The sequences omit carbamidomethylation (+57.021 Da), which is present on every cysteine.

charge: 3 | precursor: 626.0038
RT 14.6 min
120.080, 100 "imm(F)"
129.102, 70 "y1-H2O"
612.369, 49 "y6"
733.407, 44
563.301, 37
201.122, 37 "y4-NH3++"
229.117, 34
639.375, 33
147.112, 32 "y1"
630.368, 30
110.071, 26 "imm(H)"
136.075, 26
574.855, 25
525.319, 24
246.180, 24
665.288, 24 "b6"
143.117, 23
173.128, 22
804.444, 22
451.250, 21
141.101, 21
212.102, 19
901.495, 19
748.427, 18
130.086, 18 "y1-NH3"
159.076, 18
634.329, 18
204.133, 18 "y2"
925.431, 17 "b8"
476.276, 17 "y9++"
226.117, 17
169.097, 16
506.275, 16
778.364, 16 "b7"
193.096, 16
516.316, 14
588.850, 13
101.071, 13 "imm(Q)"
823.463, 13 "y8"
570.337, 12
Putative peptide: (-17.03)-QSTIDHLFKPNPPLTGK, 90%
Modified residues: cyclisation to pyroglutamate on the N-terminus
Monoisotopic mass: 1874.9890 Da
Share of listed intensity explained: 43%
Protein: Beta-lactamase family protein (DDB_G0294597, B0G0Z7)
Residues: 351-367
Stretches of unproven order: Q1-H6, P10-N11, P12-T15

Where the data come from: Organisms in this study: Dictyostelium discoideum and Salmonella enterica subsp. enterica serovar Typhimurium str. 14028S. The sample: fraction: gel slice 6. Digest: trypsin. Instrument: Q Exactive (fragmentation by HCD).